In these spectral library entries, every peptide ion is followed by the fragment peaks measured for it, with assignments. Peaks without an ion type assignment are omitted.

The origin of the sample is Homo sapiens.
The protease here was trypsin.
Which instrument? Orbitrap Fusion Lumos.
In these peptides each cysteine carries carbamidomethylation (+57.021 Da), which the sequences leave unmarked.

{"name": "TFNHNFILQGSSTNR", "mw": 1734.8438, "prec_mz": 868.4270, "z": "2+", "peakList": {"175.118": [103, "y1"], "221.127": [225, "a2"], "224.113": [103, "internal NH-CO"], "249.122": [99, "b2"], "252.108": [283, "internal NH"], "262.118": [39, "internal FN"], "272.134": [37, "y2-NH3"], "289.162": [42, "y2"], "363.165": [36, "b3"], "366.152": [58, "internal NHN"], "375.200": [32, "internal NFI"], "390.208": [34, "y3"], "399.176": [59, "internal FNH"], "472.230": [237, "a4"], "477.240": [87, "y4"], "482.212": [32, "b4-H2O"], "483.201": [22, "b4-NH3"], "500.225": [160, "b4"], "513.220": [68, "internal FNHN"], "564.272": [91, "y5"], "586.269": [60, "a5"], "596.257": [28, "b5-H2O"], "597.241": [86, "b5-NH3"], "604.267": [32, "y6-NH3"], "614.267": [282, "b5"], "621.294": [509, "y6"], "678.837": [63, "y12-NH3^2"], "687.348": [281, "y12^2"], "731.344": [46, "y7-H2O"], "732.326": [92, "y7-NH3"], "733.337": [98, "a6"], "735.856": [78, "y13-NH3^2"], "749.352": [512, "y7"], "761.335": [299, "b6"], "817.899": [44, "y14^2"], "845.411": [53, "y8-NH3"], "846.421": [111, "a7"], "857.397": [84, "b7-NH3"], "859.420": [107, "prec-H2O^2"], "859.916": [454, "prec-NH3^2"], "862.437": [917, "y8"], "874.418": [217, "b7"], "957.518": [21, "y9-H2O"], "958.499": [24, "y9-NH3"], "969.491": [24, "b8-H2O"], "970.480": [59, "b8-NH3"], "975.521": [586, "y9"], "987.505": [110, "b8"], "1098.543": [28, "b9-NH3"], "1115.562": [63, "b9"], "1122.589": [804, "y10"], "1219.609": [121, "y11-NH3"], "1236.631": [1000, "y11"], "1373.688": [191, "y12"], "1487.731": [81, "y13"]}}
Certainty: confident, 99%

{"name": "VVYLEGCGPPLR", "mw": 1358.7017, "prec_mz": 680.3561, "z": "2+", "peakList": {"133.043": [14, "imm C(cam)"], "136.075": [427, "imm Y"], "171.149": [562, "a2"], "175.119": [107, "y1"], "199.144": [405, "b2"], "215.139": [19, "internal LE-CO"], "225.123": [39, "internal LE-H2O"], "235.144": [55, "internal VY-CO"], "243.133": [40, "internal LE"], "249.160": [292, "internal YL-CO"], "263.140": [53, "internal VY"], "277.155": [173, "internal YL"], "288.204": [23, "y2"], "362.207": [303, "b3"], "376.225": [31, "internal VYL"], "385.256": [33, "y3"], "406.197": [80, "internal YLE"], "447.295": [41, "a4"], "465.282": [29, "y4-NH3"], "475.293": [32, "b4"], "482.309": [186, "y4"], "499.758": [18, "y9^2"], "505.264": [49, "internal VYLE"], "522.300": [28, "y5-NH3"], "539.329": [233, "y5"], "581.288": [46, "y10^2"], "699.358": [142, "y6"], "756.381": [773, "y7"], "867.415": [68, "y8-H2O"], "885.423": [1000, "y8"], "998.505": [594, "y9"], "1161.569": [905, "y10"], "1260.644": [39, "y11"]}}
Certainty: confident, 99%